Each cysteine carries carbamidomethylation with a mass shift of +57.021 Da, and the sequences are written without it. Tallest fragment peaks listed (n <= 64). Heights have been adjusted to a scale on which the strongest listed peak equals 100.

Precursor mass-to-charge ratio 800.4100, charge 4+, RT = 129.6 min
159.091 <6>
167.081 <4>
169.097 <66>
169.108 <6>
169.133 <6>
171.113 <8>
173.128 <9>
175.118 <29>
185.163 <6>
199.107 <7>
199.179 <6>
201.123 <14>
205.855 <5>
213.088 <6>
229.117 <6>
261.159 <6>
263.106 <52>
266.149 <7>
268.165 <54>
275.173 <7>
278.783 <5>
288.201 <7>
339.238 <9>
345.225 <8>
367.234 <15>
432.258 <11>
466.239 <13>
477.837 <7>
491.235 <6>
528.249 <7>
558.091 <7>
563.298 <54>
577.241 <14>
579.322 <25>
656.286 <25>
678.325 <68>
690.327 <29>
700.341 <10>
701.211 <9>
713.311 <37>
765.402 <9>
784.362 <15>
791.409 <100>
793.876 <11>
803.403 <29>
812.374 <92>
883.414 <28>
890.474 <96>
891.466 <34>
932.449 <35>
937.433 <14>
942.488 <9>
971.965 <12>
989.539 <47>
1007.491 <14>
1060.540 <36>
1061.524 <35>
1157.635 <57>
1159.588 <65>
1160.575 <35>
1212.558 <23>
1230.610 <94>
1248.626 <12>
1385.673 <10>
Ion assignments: y1 175.118, y2 288.201, y3 345.225, y4 432.258, y5 563.298, y6 678.325, y7 791.409, y8 890.474, y9 989.539, y11 1157.635, y11²⁺ 579.322, b4 577.241, b5 690.327, b6 803.403, b7 932.449, b9 1159.588, b10 1230.610, b17²⁺ 971.965, b19-NH3²⁺ 1061.524, int(AP) 169.097, int(VA) 171.113, int(ID-CO) 201.123, int(ID) 229.117, int(VAP) 268.165, int(VPAV) 367.234, int(PKGDEE) 656.286
Candidate sequences:
- [+42.0106]-AYYHLLEQVAPKGDEEGVPAVVIDMSGLR	confident
Formula: C143H224N36O45S; Precursor error: +1.3 ppm; Explained intensity: 63%; Bonds covered: 17 of 28; Measured neutral mass: 3197.611 Da

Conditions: Sampled organism(s): Homo sapiens. Sample details: material: monocyte culture supernatant (secretome); method: SDS-PAGE in-gel digest, nanoLC-MS/MS Q Exactive HCD, label-free. The protein sample was treated with trypsin for digestion. The data were collected using HCD fragmentation.